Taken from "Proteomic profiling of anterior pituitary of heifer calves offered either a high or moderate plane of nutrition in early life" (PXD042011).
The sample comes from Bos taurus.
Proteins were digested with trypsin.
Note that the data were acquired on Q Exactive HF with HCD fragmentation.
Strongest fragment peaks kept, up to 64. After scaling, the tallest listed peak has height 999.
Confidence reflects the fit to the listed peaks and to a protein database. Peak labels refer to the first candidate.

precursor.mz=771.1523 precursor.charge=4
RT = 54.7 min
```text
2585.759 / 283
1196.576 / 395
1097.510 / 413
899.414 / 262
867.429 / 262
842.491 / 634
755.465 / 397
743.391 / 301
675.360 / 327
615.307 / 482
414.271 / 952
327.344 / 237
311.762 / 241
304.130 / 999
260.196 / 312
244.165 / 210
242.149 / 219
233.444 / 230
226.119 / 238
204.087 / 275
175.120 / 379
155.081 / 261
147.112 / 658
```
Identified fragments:
147.112 → y1
155.081 → internal PG
226.119 → internal QP
260.196 → y2
414.271 → y4
615.307 → b5
755.465 → y7
842.491 → y8
867.429 → b15 2+
1097.510 → b9
1196.576 → b10
ID: IRETDQPQEVHSLTVPGSQHSVEIPGLK - high, 90%
Elemental formula: C133H217N39O45
Theoretical neutral mass: 3080.5891 Da
Share of listed intensity explained: 56%
Bonds covered: 9 of 27
Source protein: Tenascin (TNC, F1MRZ6)
Position in protein: 1290-1317
Observed mass: 3080.580 Da
Order not shown by the fragments: I1-D5, Q6-E9, H11-V15, P16-H20, V22-I24, P25-G26